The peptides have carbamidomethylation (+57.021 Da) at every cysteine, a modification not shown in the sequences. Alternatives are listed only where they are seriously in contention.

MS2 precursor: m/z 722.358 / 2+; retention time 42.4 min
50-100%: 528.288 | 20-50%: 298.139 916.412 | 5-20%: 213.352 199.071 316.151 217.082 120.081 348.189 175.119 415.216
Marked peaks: 175.119 (y1); 528.288 (y5); 217.082 (b2); 316.151 (b3); 415.216 (b4); 916.412 (b9); 199.071 (b2-H2O); 298.139 (b3-H2O)
Suggested sequence: ESVVISADDPGAQR
Conf.: fairly high
Modified residues: none; Calculated mass: 1442.7001 Da; Explained intensity: 88%; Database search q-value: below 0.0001; Neutral mass: 1442.701 Da

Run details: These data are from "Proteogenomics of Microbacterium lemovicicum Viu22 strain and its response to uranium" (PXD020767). Sample source (organism): Microbacterium sp. LEw-1055. Conditions of this sample: strain: Viu22. The protease here was trypsin. The data come from Q Exactive HF.